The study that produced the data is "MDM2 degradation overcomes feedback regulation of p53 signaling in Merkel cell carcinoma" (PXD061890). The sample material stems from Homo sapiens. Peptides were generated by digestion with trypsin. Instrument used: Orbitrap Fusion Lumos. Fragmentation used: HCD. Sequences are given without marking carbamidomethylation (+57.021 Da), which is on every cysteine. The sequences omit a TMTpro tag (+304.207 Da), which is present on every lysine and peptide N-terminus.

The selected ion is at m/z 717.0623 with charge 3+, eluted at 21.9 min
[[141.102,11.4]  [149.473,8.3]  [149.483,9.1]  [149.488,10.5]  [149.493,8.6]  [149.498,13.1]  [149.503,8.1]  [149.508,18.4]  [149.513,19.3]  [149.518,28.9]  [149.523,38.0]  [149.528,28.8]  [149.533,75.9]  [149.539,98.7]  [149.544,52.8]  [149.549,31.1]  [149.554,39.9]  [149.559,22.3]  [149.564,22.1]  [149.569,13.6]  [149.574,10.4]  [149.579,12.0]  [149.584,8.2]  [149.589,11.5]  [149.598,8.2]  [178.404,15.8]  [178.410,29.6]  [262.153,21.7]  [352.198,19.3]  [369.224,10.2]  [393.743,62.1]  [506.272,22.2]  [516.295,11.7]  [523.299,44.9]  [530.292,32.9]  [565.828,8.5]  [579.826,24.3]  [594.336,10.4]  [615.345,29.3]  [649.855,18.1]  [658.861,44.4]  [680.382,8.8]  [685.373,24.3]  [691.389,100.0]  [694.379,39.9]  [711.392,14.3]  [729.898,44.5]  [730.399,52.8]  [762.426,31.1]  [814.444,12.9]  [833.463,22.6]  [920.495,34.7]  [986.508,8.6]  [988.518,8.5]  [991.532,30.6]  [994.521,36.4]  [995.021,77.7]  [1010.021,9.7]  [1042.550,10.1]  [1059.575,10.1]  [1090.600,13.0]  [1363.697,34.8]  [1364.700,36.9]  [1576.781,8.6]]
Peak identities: {"369.224": "y_3", "523.299": "y_5", "262.153": "y_5++", "594.336": "y_6", "691.389": "y_7", "762.426": "y_8", "833.463": "y_9", "920.495": "y_10", "991.532": "y_11", "1090.600": "y_12", "1363.697": "y_15", "393.743": "b_4++", "1059.575": "b_7", "530.292": "b_7++", "579.826": "b_8++", "615.345": "b_9++", "658.861": "b_10++", "694.379": "b_11++", "729.898": "b_12++", "352.198": "y_3-NH3", "506.272": "y_5-NH3", "1042.550": "b_7-NH3", "649.855": "b_10-H2O++", "685.373": "b_11-H2O++", "711.392": "parent-NH3+++", "730.399": "b_12++ iso1", "1364.700": "y_15 iso1"}
First choice: LRPDGSEVASAAPAPGPPR 0.99
Theoretical neutral mass: 2148.1612 Da
Precursor mass error: +1.8 ppm
Explained intensity: 50%
Bonds covered: 10 of 18
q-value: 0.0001
From protein: E3 ubiquitin-protein ligase MIB2 (MIB2, Q96AX9)
Protein positions: 874-892
Species: Homo sapiens